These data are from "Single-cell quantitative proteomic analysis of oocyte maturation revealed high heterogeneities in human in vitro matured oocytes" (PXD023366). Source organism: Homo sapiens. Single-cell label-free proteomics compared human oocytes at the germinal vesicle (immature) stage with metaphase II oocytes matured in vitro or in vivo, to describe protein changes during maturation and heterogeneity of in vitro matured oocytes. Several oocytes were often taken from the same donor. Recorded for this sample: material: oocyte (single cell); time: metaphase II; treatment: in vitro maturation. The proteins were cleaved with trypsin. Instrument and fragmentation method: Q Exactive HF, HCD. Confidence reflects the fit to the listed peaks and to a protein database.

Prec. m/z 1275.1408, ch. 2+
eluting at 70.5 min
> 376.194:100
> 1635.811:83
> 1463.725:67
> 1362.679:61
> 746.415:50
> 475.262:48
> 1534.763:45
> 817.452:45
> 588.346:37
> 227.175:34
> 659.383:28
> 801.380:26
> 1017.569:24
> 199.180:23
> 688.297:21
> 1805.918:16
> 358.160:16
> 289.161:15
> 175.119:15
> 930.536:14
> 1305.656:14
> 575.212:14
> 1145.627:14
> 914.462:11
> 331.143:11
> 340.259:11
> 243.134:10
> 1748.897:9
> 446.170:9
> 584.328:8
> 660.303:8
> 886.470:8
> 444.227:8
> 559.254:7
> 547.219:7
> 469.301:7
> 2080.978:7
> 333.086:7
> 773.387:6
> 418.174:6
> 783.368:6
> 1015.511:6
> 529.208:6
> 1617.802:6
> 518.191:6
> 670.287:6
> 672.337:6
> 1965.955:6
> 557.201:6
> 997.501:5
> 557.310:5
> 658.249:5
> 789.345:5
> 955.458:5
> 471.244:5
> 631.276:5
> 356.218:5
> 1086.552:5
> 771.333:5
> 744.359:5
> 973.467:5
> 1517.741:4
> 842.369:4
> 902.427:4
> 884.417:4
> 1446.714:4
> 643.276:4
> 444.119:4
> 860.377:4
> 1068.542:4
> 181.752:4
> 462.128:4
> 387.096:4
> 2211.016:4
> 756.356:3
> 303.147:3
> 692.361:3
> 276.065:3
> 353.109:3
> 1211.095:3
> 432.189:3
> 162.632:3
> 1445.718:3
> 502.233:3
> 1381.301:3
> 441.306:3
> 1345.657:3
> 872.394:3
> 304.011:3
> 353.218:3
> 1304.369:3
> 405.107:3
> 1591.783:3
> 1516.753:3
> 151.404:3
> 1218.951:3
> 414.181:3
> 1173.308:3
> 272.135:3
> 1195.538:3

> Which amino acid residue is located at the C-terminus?
That is arginine (R).

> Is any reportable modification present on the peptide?
Yes (carbamidomethylation on C6 and carbamidomethylation on C13).

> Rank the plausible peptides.
LILEDC(+57.02)GITATGC(+57.02)QSLASALVSNR
Estimated confidence: almost certain
Other candidates: n/a

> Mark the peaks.
175.12	y1
289.16	y2
376.19	y3
475.26	y4
588.35	y5
659.38	y6
746.42	y7
817.45	y8
930.54	y9
1017.57	y10
1145.63	y11
1305.66	y12
1362.68	y13
1463.73	y14
1534.76	y15
1635.81	y16
1748.90	y17
1805.92	y18
1965.96	y19
2080.98	y20
227.18	b2
340.26	b3
469.30	b4
584.33	b5
744.36	b6
801.38	b7
914.46	b8
1015.51	b9
1086.55	b10
272.14	y2-NH3
1345.66	y13-NH3
1445.72	y14-H2O
1516.75	y15-H2O
1517.74	y15-NH3
1617.80	y16-H2O
783.37	b7-H2O
997.50	b9-H2O
1068.54	b10-H2O
199.18	a2
441.31	a4
773.39	a7
886.47	a8
243.13	int LE
276.07	int DC(+57.02)
331.14	int C(+57.02)GI
333.09	int DC(+57.02)G
356.22	int ILE
358.16	int LED
387.10	int EDC(+57.02)-H2O
405.11	int EDC(+57.02)
432.19	int C(+57.02)GIT
446.17	int DC(+57.02)GI
462.13	int EDC(+57.02)G
471.24	int ILED
518.19	int LEDC(+57.02)
1446.71	y14-H2O isotope

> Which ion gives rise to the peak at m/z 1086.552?
Identity of m/z 1086.552: b10 - the first 10 residues (LILEDCGITA), charge 1+.

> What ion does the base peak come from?
The ion y3 accounts for m/z 376.194: the last 3 residues (SNR), charge 1+.

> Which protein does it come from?
NACHT, LRR and PYD domains-containing protein 5 (NLRP5, P59047), residues 928 to 951.

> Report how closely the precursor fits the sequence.
Theoretical m/z 1275.1385; mass error +1.8 ppm.